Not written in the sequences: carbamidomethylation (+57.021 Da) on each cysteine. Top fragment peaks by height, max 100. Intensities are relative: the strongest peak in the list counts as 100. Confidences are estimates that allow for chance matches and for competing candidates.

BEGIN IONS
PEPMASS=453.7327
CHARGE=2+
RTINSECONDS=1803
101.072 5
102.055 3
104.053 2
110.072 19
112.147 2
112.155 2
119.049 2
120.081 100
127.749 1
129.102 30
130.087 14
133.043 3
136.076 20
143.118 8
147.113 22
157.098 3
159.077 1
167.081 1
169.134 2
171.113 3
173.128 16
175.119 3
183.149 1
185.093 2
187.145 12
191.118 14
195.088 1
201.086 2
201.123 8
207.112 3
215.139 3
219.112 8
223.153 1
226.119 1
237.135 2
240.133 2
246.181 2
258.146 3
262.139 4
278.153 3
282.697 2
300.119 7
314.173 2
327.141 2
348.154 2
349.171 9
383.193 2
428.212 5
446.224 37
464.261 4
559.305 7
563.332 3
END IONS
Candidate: FAELPSDK [99%]
Modified residues: none; Chemical formula: C41H63N9O14; Calculated mass: 905.4494 Da; Precursor error: +1.5 ppm; Protein match: Rhodanese-like protein (TPE_1762, S6A497); Measured neutral mass: 905.451 Da; Order not fixed by the main ion series: F1-A2
Matched peaks: imm F = 120.081, y4 = 446.224, y1-H2O = 129.102, y1 = 147.113, a2 = 191.118, y1-NH3 = 130.087, y3 = 349.171, b2 = 219.112, PSD internal = 300.119, y5 = 559.305, y4-H2O = 428.212, y2 = 262.139, imm E = 102.055, PS-CO internal = 157.098, AE internal = 201.086, b3 = 348.154, AEL internal = 314.173, PS internal = 185.093, PS-H2O internal = 167.081

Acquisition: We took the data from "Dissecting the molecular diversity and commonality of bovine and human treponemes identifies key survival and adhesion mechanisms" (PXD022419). Experimental condition: organism: Treponema pedis; material: cell pellet. enzyme=trypsin. Note that the instrument was Q Exactive.